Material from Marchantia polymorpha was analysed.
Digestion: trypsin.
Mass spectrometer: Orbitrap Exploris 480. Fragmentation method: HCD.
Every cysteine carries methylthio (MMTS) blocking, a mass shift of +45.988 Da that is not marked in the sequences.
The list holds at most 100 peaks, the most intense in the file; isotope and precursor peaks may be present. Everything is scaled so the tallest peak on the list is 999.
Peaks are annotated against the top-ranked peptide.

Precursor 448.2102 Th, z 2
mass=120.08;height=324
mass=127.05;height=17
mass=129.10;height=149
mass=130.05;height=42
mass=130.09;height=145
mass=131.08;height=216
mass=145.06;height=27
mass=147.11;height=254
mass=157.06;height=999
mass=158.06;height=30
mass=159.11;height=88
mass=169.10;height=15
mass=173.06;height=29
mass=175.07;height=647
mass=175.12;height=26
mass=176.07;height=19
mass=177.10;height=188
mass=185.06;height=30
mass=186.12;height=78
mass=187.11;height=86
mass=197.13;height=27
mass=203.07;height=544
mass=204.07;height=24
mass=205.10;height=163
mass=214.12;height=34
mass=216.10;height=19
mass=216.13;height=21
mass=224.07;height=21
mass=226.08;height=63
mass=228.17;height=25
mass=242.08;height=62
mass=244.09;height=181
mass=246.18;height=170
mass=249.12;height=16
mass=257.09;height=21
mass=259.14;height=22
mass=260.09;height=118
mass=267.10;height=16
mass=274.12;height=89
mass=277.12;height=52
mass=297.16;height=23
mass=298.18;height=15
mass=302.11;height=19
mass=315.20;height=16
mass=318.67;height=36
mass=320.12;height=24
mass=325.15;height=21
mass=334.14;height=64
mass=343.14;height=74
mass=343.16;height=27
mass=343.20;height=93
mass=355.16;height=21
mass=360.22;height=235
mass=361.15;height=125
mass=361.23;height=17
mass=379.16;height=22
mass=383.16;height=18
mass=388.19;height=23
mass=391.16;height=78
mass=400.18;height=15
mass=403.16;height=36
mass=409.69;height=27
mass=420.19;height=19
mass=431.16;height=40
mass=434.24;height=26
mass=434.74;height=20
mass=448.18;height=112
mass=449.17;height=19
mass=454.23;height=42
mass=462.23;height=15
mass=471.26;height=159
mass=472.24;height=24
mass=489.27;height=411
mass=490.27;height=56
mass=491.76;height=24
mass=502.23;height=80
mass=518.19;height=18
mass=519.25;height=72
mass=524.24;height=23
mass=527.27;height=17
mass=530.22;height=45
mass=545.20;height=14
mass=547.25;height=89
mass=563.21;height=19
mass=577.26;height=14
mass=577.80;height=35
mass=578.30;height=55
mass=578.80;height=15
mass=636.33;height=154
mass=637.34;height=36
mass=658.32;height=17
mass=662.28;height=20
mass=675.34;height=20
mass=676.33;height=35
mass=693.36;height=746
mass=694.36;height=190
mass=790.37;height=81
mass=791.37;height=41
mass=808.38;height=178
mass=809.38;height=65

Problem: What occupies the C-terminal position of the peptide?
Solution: K (lysine).

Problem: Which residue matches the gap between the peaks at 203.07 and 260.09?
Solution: The step is 57.02; glycine (G) has residue mass 57.02 and matches it.

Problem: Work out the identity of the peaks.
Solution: 147.11 -> y1, 246.18 -> y2, 360.22 -> y3, 489.27 -> y4, 636.33 -> y5, 318.67 -> y5(2+), 693.36 -> y6, 808.38 -> y7, 203.07 -> b2, 260.09 -> b3, 129.10 -> y1-H2O, 130.09 -> y1-NH3, 228.17 -> y2-H2O, 343.20 -> y3-NH3, 471.26 -> y4-H2O, 472.24 -> y4-NH3, 675.34 -> y6-H2O, 676.33 -> y6-NH3, 790.37 -> y7-H2O, 185.06 -> b2-H2O, 242.08 -> b3-H2O, 518.19 -> b5-H2O, 175.07 -> a2, 145.06 -> DG-CO internal, 173.06 -> DG internal, 177.10 -> GF-CO internal, 186.12 -> NV-CO internal, 205.10 -> GF internal, 214.12 -> NV internal, 216.10 -> EN-CO internal, 226.08 -> EN-H2O internal, 244.09 -> EN internal, 249.12 -> FE-CO internal, 277.12 -> FE internal, 320.12 -> DGF internal, 325.15 -> ENV-H2O internal, 334.14 -> GFE internal, 343.16 -> ENV internal, 391.16 -> FEN internal, 448.18 -> GFEN internal, 449.17 -> DGFE internal, 120.08 -> F immonium, 176.07 -> a2 isotope, 204.07 -> b2 isotope, 361.23 -> y3 isotope, 490.27 -> y4 isotope, 637.34 -> y5 isotope, 694.36 -> y6 isotope, 791.37 -> y7-H2O isotope, 809.38 -> y7 isotope

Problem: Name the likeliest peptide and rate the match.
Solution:
- SDGFENVK | very high

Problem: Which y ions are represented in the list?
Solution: y1, y2, y3, y4, y5, y6 and y7.

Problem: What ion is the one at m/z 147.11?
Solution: The signal at m/z 147.11 is annotated y1: the last residue (K), charge 1+.